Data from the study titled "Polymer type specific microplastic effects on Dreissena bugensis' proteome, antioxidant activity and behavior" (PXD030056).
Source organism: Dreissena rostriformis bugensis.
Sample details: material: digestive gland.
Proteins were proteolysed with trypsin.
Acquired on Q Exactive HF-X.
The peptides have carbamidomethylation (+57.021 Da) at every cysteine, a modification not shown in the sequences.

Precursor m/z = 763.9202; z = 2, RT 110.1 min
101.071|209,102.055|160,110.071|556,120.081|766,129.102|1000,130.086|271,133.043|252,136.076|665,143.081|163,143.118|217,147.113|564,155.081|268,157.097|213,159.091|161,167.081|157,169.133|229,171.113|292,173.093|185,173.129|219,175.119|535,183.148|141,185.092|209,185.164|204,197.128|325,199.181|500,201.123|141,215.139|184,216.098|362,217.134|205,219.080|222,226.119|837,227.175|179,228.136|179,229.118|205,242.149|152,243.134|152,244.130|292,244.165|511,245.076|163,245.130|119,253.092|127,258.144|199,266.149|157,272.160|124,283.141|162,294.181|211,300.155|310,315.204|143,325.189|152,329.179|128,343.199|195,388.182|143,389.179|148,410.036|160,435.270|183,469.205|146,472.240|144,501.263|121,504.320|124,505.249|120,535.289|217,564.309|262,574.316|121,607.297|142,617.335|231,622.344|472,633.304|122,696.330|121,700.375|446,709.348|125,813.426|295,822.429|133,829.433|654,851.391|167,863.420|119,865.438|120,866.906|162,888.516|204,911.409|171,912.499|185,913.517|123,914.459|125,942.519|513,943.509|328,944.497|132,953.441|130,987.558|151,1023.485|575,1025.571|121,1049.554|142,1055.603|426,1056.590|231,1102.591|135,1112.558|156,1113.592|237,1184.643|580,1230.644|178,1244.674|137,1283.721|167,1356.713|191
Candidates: {"ATAVELLQHEFIR": "99%"}
Calculated monoisotopic mass: 1525.8253 Da
Explained intensity: 30%
Bonds covered: 8 of 12
Neutral mass: 1525.826 Da
Stretches of unproven order: A1-T2, Q8-E10, F11-I12
Annotation:
mz,ion
101.071,immonium Q
102.055,immonium E
110.071,immonium H
120.081,immonium F
155.081,b(2)-H2O
173.093,b(2)
175.119,y(1)
226.119,b(3)-H2O
244.130,b(3)
272.160,int(TAV)
300.155,int(AVE)
315.204,a(4)
325.189,b(4)-H2O
343.199,b(4)
435.270,y(3)
472.240,b(5)
829.433,y(6)
942.519,y(7)
1055.603,y(8)
1184.643,y(9)
1283.721,y(10)